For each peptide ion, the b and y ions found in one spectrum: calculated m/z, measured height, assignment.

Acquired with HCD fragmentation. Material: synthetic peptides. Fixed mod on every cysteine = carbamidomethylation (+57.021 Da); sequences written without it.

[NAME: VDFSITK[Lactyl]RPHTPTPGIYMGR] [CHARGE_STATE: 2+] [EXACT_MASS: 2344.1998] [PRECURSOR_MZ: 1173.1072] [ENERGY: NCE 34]
#m/z	Rel. Int.	annotation
175.119	199	y1
232.140	46	y2
449.203	67	b4
793.403	125	y7
991.503	195	y9
992.525	127	y17^2
1019.552	191	b8
1057.541	158	b18^2
1066.059	999	y18^2
1092.551	124	y10
1326.662	398	y12

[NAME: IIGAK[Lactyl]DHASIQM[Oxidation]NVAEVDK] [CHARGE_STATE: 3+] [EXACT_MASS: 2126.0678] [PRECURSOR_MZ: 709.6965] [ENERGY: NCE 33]
#m/z	Rel. Int.	annotation
147.113	351	y1
227.175	320	b2
262.140	303	y2
284.197	76	b3
361.208	263	y3
490.251	177	y4
561.288	395	y5
660.356	127	y6
660.827	41	y12^2
677.345	40	b12^2
729.356	127	y13^2
774.399	185	y7
786.870	39	y14^2
886.928	63	y15^2
921.435	125	y8
922.446	124	y16^2
950.957	999	y17^2
965.505	115	b9
1007.499	198	y18^2
1049.493	105	y9
1078.589	48	b10
1162.577	59	y10
1206.648	47	b11
1249.609	175	y11
1320.646	179	y12
1572.732	46	y14

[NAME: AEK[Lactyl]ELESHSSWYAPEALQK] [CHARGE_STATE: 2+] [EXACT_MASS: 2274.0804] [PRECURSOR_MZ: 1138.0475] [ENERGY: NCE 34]
#m/z	Rel. Int.	annotation
147.113	287	y1
275.171	224	y2
401.203	400	b3
459.293	341	y4
530.246	185	b4
685.388	999	y6
756.425	287	y7
1519.670	287	b12
1590.707	425	b13

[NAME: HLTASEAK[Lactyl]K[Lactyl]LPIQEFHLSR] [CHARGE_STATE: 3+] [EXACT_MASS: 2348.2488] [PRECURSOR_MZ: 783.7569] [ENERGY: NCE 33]
#m/z	Rel. Int.	annotation
175.119	45	y1
251.150	143	b2
256.651	10	y4^2
262.151	50	y2
320.158	5	b6^2
330.185	9	y5^2
352.198	26	b3
375.235	48	y3
423.235	30	b4
455.735	13	b8^2
458.735	14	y7^2
510.267	16	b5
512.294	54	y4
515.277	19	y8^2
555.793	40	b9^2
563.804	153	y9^2
612.335	7	b10^2
620.346	34	y10^2
639.310	56	b6
659.362	57	y5
660.862	5	b11^2
710.347	108	b7
788.405	91	y6
820.462	7	y12^2
910.463	282	b8
916.464	203	y7
999.536	5	y16^2
1029.548	67	y8
1050.060	7	y17^2
1110.579	229	b9
1126.600	999	y9
1223.663	112	b10
1239.684	142	y10
1439.801	64	y11
1639.917	8	y12
1710.954	6	y13

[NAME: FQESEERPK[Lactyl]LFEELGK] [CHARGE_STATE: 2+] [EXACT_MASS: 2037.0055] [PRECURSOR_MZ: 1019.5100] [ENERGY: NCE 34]
#m/z	Rel. Int.	annotation
147.113	678	y1
204.134	999	y2
276.134	542	b2
317.218	490	y3
405.177	424	b3
446.261	117	y4
906.395	241	b7
1203.564	119	b9
1316.648	154	b10
1463.717	103	b11
1592.759	302	b12
1721.802	456	b13
1762.886	151	y14

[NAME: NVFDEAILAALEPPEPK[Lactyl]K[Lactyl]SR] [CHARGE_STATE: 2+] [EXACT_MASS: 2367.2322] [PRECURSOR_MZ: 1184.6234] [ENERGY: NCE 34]
#m/z	Rel. Int.	annotation
175.119	143	y1
214.119	77	b2
262.151	40	y2
361.187	55	b3
676.294	142	b6
759.436	228	y5
789.378	98	b7
1082.584	999	y8
1211.627	164	y9
1324.711	70	y10
1395.748	85	y11
1466.785	125	y12
1579.869	46	y13

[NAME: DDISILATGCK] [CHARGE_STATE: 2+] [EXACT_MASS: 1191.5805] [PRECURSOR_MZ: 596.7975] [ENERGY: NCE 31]
#m/z	Rel. Int.	annotation
147.113	520	y1
231.061	414	b2
307.143	119	y2
344.145	161	b3
364.165	367	y3
425.229	25	y8^2
431.177	198	b4
465.213	471	y4
536.250	471	y5
544.261	36	b5
649.334	730	y6
728.383	28	b7
762.418	374	y7
849.450	999	y8
962.534	58	y9